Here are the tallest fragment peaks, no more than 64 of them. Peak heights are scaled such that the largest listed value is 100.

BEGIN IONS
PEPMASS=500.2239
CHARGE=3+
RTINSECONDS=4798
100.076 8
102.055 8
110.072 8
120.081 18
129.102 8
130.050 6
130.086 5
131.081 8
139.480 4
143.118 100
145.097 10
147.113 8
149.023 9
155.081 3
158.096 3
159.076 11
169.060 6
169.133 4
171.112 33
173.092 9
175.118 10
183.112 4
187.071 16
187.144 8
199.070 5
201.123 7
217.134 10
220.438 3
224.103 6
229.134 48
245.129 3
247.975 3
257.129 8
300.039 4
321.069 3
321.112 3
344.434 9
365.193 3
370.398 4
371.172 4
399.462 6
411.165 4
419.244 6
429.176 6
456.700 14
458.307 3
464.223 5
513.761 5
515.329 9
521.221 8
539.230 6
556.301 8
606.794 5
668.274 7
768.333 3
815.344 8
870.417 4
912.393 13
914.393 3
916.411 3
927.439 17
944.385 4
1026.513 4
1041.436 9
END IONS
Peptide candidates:
  AVEGTPFEC[+305.0682]LK (strong)
Mods: glutathionylation on C9 | Elemental formula: C63H99N15O23S2 | Calculated mass: 1497.6480 Da | Cleavages seen: 5 of 10 | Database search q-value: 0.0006 | Neutral mass: 1497.650 Da
Assignments:
y1: 147.113
y3: 668.274
y5: 944.385
y6: 1041.436
y6^2: 521.221
b2: 171.112
y1-H2O: 129.102
y1-NH3: 130.086
a2: 143.118
imm E: 102.055
imm F: 120.081

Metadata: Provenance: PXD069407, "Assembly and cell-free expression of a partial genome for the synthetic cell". Conditions of this sample: material: cell-free expression reaction (PURE system); time: 16 h at 37 °C; extract: tryptic digest. Proteins were subjected to digestion with trypsin. Data were collected on Q Exactive.